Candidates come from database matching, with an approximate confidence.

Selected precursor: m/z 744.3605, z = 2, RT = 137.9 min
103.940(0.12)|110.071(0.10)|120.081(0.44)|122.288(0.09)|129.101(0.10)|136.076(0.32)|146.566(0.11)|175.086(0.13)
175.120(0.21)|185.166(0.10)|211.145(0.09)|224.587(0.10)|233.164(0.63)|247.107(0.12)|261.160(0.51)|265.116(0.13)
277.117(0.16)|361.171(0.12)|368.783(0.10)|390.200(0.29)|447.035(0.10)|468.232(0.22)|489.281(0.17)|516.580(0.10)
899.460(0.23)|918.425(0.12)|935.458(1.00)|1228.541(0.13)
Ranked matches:
#1 LFEYPYADNSLR: 90%
Elemental formula: C69H98N16O21; Calculated mass: 1486.7092 Da; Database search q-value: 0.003; Source protein: beta-glucosidase (LOC112284018, A0A2K1KDT4); Protein's organism: Physcomitrium patens; Order taken from the database: L1-F2, P5-D8, N9-L11
Fragment ions:
  175.12 y1
  489.28 y4
  935.46 y8
  468.23 y8 2+
  261.16 b2
  390.20 b3
  918.43 y8-NH3
  233.16 a2
  277.12 int FE
  120.08 F immonium
  136.08 Y immonium

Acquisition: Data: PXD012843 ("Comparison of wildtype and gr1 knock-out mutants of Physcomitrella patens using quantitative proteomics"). Sample origin: Physcomitrium patens. The sample: material: protonema; treatment: low light; mixed genotypes: wild type background (plastid roGFP2 sensor line) and gr1 knockout. Cleavage enzyme: trypsin. Tandem mass spectra were obtained on Q Exactive by means of HCD fragmentation.